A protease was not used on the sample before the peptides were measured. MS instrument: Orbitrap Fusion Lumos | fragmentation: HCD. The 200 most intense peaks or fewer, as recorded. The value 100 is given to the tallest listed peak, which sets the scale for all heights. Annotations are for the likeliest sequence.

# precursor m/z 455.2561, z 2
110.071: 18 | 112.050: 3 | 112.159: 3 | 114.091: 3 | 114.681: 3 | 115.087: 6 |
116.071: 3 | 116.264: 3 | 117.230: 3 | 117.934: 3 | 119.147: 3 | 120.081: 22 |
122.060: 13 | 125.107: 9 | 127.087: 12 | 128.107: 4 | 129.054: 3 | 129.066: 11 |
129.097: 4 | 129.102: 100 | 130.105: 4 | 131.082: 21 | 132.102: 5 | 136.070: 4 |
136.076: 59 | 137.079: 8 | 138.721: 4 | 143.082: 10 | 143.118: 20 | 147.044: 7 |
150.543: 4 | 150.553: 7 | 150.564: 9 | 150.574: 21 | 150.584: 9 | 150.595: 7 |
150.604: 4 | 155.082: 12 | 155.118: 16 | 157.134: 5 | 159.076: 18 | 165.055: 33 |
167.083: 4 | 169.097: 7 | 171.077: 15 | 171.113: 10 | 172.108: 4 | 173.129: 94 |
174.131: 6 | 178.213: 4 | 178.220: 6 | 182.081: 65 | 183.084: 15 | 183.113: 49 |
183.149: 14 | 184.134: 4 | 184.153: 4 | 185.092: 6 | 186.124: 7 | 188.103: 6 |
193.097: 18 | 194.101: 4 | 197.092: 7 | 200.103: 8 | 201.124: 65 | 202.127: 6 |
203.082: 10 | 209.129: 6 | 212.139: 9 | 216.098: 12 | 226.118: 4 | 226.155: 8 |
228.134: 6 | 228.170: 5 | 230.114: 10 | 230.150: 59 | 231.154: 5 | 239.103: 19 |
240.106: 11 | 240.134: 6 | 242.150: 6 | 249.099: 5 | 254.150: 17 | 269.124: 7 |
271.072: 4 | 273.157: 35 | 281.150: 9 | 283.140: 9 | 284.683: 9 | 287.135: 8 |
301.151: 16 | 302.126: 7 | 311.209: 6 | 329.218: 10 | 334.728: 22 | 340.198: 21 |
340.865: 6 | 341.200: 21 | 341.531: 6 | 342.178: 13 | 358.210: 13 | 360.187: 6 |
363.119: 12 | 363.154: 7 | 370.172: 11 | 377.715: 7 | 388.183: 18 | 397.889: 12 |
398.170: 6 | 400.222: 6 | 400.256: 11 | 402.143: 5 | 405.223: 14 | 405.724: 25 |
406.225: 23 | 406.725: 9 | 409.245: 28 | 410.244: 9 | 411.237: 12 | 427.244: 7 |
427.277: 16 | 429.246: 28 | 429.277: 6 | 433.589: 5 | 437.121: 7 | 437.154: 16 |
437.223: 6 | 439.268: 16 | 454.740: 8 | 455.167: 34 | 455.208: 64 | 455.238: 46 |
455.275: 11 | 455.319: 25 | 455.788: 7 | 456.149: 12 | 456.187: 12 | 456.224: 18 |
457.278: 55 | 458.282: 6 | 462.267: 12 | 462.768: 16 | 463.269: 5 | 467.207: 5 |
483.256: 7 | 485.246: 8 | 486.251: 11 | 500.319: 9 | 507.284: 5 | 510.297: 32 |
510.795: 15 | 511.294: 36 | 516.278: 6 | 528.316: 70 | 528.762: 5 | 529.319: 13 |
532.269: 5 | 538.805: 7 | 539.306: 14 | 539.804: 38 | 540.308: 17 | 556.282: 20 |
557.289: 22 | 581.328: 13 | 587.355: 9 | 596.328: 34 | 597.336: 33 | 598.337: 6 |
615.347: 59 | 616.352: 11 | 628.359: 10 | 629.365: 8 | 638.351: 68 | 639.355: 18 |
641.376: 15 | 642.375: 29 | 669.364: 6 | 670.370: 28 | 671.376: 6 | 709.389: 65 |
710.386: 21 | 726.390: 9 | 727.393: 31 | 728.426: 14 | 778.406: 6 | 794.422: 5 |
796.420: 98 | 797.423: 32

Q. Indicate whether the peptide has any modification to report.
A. No.

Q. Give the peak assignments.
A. y1 +Y 182.081 | y2 +V 281.150 | y3 +K 409.245 | y4 +T 510.297 | y5 +A 581.328 | y6 +G 638.351 | y7 +A 709.389 | y8 +S 796.420 | b2 +LS 201.124 | b5 +AGA 400.222 | b8 +TKV 728.426 | y8-H2O 778.406 | b2-H2O 183.113 | b3-H2O 254.150 | b6-H2O 483.256 | a2 173.129 | internal-AGA 200.103 | internal-SAG 216.098 | internal-GAT 230.114 | internal-SAGA 287.135 | internal-AGAT 301.151 | internal-TKV-H2O 311.209 | internal-TKV 329.218 | internal-GATK 358.210 | internal-ATKV 400.256 | immonium Y 136.076 | immonium Y isotope 137.079 | a2 isotope 174.131 | y1 isotope 183.084 | b2 isotope 202.127 | y6 isotope 639.355 | y7 isotope 710.386 | y8 isotope 797.423

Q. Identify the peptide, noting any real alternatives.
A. LSAGATKVY
Confidence: 0.99